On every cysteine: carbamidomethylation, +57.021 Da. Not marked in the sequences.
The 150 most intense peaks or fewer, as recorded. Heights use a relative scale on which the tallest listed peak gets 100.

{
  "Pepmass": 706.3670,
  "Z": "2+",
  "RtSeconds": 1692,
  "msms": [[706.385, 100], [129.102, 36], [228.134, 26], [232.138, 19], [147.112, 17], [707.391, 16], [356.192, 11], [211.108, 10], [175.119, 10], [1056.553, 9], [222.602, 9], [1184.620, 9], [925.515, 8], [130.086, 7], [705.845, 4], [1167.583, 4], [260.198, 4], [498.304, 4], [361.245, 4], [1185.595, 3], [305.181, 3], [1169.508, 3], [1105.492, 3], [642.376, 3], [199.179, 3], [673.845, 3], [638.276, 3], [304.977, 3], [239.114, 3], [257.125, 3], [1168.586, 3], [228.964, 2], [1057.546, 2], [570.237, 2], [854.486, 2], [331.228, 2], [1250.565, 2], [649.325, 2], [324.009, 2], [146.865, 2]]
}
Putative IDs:
#1 VQQMAEQVHTLK | near certain
PTMs: none; Precursor error: -6.7 ppm; Matched intensity: 44%; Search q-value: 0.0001; Order taken from the database: V1-Q2, E6-V8
Peak annotations: 129.10 = y1-H2O; 130.09 = y1-NH3; 147.11 = y1; 211.11 = b2-NH3; 228.13 = b2; 239.11 = int(HT); 257.13 = int(QQ); 260.20 = y2; 356.19 = b3; 361.25 = y3; 498.30 = y4; 854.49 = y7; 925.52 = y8; 1056.55 = y9; 1167.58 = y10-NH3; 1168.59 = y10-NH3 isotope; 1184.62 = y10

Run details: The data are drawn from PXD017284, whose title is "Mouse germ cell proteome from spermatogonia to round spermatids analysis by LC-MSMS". The sample was taken from Mus musculus. The sample: material: male germ cells; fraction: fraction 2. Proteins were proteolysed with trypsin. Instrument and fragmentation method: Q Exactive HF, HCD.